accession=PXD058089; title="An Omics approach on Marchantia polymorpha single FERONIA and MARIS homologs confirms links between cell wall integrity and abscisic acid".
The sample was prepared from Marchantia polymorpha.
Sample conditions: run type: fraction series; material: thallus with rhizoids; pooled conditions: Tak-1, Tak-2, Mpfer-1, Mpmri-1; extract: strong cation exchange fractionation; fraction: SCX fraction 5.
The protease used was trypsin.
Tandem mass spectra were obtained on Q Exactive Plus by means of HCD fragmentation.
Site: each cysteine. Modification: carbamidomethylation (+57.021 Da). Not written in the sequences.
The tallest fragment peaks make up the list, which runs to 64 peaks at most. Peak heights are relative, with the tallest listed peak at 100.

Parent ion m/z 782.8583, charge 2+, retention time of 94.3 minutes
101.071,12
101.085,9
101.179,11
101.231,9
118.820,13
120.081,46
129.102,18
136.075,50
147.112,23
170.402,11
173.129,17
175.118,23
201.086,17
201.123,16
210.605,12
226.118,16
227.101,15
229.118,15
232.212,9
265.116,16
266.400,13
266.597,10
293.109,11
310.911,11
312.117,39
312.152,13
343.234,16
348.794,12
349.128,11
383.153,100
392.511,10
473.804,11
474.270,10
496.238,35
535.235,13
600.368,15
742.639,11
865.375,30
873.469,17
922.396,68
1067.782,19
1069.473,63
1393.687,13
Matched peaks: 383.153 b4, 922.396 y7, 1069.473 y8, 136.075 Y immonium, 120.081 F immonium, 312.117 b3, 496.238 b5, 865.375 y6, 175.118 y1, 201.086 int(AE), 535.235 y8++, 101.071 Q immonium
Top candidate: [Gln->pyro-Glu]-QAEALFGPYDWER 98%
Chemical formula: C73H97N17O22
Matched intensity: 54%
Precursor neutral mass: 1563.702 Da